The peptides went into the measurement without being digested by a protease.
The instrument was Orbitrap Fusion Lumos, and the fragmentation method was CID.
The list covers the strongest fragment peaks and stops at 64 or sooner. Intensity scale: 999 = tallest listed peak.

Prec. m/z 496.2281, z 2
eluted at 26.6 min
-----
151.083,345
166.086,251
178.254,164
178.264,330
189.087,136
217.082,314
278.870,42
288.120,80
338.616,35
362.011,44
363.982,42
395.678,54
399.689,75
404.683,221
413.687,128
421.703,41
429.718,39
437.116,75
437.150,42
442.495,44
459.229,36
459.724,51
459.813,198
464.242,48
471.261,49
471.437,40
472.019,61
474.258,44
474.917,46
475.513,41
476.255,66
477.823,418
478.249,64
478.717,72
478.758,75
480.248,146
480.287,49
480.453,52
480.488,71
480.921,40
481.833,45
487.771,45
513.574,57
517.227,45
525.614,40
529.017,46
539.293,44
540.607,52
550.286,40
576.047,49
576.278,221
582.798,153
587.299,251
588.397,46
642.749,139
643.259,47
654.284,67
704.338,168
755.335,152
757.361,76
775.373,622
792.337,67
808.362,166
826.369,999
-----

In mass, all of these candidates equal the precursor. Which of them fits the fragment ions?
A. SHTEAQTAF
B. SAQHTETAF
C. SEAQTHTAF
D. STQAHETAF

Answer: C, SEAQTHTAF.

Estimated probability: 99%
Identified fragments: 166.086 = y(1); 576.278 = y(5); 704.338 = y(6); 775.373 = y(7); 217.082 = b(2); 288.120 = b(3); 517.227 = b(5); 654.284 = b(6); 755.335 = b(7); 826.369 = b(8); 413.687 = b(8)(2+); 757.361 = y(7)-H2O; 808.362 = b(8)-H2O; 404.683 = b(8)-H2O(2+); 189.087 = a(2)